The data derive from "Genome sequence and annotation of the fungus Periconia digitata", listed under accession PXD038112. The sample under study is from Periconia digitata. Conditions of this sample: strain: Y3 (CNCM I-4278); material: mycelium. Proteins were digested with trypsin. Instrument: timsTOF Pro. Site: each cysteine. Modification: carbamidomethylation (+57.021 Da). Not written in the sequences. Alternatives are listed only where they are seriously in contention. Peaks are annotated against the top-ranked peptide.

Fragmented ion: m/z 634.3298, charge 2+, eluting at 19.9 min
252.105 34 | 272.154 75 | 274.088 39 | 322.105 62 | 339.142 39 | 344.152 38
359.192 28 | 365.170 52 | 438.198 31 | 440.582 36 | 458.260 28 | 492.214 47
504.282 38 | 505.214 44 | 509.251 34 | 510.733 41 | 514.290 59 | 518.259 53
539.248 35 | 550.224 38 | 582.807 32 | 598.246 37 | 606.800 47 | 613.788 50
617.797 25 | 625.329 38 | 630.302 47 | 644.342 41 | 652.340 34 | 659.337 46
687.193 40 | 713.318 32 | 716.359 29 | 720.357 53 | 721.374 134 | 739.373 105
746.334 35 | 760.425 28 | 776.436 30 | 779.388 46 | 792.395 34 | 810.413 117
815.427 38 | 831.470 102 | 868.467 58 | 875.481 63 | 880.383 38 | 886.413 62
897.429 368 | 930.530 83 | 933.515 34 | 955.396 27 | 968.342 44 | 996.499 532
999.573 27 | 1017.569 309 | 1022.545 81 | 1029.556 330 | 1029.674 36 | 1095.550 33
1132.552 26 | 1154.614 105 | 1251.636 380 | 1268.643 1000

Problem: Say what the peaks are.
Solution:
996.499 y9
897.429 y8
721.374 y6-H2O
810.413 y7
739.373 y6
625.329 prec-H2O²⁺
539.248 y4
652.340 y5
792.395 y7-H2O
458.260 b5
359.192 internal SASL

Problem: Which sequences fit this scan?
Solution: TAVVSASLNSYR (confidence 0.99)